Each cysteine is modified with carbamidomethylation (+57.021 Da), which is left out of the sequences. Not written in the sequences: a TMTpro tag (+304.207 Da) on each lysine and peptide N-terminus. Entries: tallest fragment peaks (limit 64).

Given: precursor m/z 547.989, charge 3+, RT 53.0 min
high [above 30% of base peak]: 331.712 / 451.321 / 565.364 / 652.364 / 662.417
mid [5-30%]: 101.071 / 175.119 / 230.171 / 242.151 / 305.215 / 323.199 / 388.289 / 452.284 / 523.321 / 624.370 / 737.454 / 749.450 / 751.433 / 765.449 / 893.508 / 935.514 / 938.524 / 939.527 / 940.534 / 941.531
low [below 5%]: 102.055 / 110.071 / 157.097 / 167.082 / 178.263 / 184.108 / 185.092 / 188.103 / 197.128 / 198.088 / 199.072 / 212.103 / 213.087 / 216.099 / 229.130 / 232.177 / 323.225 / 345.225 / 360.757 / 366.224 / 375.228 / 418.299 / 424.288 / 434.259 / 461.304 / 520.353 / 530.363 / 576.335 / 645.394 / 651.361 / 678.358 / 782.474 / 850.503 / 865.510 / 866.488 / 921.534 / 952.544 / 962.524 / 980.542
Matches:
1. FAELQSPNK (prob. 99%)
Elemental formula: C62[13C]14H122N14[15N]4O21
Calculated mass: 1640.9383 Da
From protein: Cytosolic non-specific dipeptidase (Cndp2, Q9D1A2)
Taxon: Mus musculus
Neutral mass: 1640.945 Da
Stretches of unproven order: none
Marked peaks:
imm. Q 101.071
imm. E 102.055
SP-CO internal 157.097
SP-H2O internal 167.082
PN-CO internal 184.108
SP internal 185.092
QS-CO internal 188.103
QS-H2O internal 198.088
PN internal 212.103
QS internal 216.099
LQ internal 242.151
tag ion 305.215
y3-NH3^2 323.199
y3^2 331.712
y4-H2O^2 366.224
y4^2 375.228
a1 424.288
y1 451.321
b1 452.284
b2 523.321
y2 565.364
a3 624.370
y3-NH3 645.394
b3 652.364
y3 662.417
a4 737.454
y4 749.450
b4 765.449
a5 865.510
b5 893.508
a6 952.544
b6-H2O 962.524
b6 980.542

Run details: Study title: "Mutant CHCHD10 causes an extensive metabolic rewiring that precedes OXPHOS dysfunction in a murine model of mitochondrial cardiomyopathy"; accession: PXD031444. The sample was obtained from Mus musculus. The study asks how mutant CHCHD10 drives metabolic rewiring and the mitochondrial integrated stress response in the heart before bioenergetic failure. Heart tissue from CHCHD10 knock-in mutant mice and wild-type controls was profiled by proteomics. Sample details: material: heart. Protein digestion was performed with trypsin. Measured on Orbitrap Fusion Lumos (HCD).